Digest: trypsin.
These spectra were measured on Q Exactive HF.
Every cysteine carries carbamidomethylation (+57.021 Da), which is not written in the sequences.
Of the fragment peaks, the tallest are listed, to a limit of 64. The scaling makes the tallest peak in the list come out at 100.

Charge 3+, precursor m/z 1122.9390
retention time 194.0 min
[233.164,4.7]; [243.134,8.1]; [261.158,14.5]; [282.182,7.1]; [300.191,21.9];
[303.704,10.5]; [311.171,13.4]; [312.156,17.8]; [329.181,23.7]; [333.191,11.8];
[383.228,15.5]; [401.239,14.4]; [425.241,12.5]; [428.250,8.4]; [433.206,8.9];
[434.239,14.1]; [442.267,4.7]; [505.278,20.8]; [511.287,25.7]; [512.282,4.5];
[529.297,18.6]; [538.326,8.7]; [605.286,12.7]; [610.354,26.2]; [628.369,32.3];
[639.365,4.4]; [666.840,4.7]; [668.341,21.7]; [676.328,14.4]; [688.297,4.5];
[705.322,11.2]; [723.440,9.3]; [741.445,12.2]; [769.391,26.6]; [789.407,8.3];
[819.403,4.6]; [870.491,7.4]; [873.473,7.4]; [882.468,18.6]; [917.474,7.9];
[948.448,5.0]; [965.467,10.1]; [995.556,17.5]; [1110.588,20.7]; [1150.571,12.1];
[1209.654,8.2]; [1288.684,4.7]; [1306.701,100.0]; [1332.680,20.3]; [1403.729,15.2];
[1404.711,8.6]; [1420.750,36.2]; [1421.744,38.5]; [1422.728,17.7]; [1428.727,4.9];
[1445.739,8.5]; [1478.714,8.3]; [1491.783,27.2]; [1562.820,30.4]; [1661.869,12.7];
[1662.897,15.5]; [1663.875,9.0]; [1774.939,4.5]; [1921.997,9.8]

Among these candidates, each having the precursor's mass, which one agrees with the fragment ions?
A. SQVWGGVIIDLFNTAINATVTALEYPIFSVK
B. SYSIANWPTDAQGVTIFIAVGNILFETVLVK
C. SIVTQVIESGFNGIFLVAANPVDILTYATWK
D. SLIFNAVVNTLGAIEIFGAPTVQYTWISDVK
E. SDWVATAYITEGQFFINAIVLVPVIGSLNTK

SIVTQVIESGFNGIFLVAANPVDILTYATWK, candidate C.

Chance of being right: 0.99
Peak annotations:
mz,ion
333.19,y2 +WK
434.24,y3 +T
505.28,y4 +A
668.34,y5 +Y
769.39,y6 +T
882.47,y7 +L
995.56,y8 +I
1110.59,y9 +D
1209.65,y10 +V
1306.70,y11 +P
1420.75,y12 +N
1491.78,y13 +A
1562.82,y14 +A
1661.87,y15 +V
300.19,b3 +SIV
401.24,b4 +T
529.30,b5 +Q
628.37,b6 +V
741.45,b7 +I
870.49,b8 +E
1332.68,b13
1445.74,b14 +I
1288.68,y11-H2O
1403.73,y12-NH3
282.18,b3-H2O
383.23,b4-H2O
511.29,b5-H2O
610.35,b6-H2O
723.44,b7-H2O
1428.73,b14-NH3
233.16,IF-CO internal
243.13,IE internal
261.16,IF internal
311.17,NPV internal
312.16,PVD internal
329.18,VTQ internal
425.24,PVDI internal
428.25,VTQV internal
442.27,IVTQ internal
538.33,PVDIL internal
1421.74,y12 iso1
Looks chimeric with: ILVFDLGGGTFDVSILELGDGVFDVLATAGDNK (3+), giving y4 433.21, y6 605.29, y7 676.33, y8 789.41, y11 1150.57, y15 1478.71